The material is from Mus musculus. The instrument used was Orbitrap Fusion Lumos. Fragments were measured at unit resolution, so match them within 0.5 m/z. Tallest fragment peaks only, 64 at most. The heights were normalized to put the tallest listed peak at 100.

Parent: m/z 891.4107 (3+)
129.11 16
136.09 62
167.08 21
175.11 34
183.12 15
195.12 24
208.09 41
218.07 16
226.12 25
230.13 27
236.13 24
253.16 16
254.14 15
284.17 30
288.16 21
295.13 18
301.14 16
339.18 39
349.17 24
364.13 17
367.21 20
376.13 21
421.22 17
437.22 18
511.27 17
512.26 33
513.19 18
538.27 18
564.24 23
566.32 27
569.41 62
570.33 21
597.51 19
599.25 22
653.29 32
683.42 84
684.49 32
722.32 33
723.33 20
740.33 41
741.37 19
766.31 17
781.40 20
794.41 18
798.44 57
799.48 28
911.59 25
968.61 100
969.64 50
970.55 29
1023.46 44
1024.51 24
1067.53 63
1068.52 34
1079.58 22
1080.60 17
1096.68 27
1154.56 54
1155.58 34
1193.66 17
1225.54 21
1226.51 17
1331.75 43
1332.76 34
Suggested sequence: TQAQHSSPGEMASS[Phospho]PQGLDNPALLR 0.75; else TQAQHSSPGEMAS[Phospho]SPQGLDNPALLR 0.25
Protein match: Protein DDI1 homolog 2 (Ddi2, A2ADY9)
Annotation for the leading candidate:
968.61: y9+
683.42: y6+
569.41: y5+
798.44: y7+
1154.56: b11+
969.64: y9+ isotope
1023.46: b10+
740.33: b7+ or b14++
1155.58: b11+ isotope
175.11: y1+
512.26: b10++
722.32: b7-H2O+
684.49: y6+ isotope
653.29: b6+
799.48: y7+ isotope
230.13: b2+
566.32: b5+
1096.68: y10+
911.59: y8+
1024.51: b10+ isotope
1079.58: y10-NH3+
288.16: y2+
1225.54: b12+
570.33: y5+ isotope
781.40: y7-NH3+
597.51: y11++
538.27: a5+
1080.60: y10-NH3+ isotope
1226.51: b12+ isotope
1193.66: y11+
301.14: b3+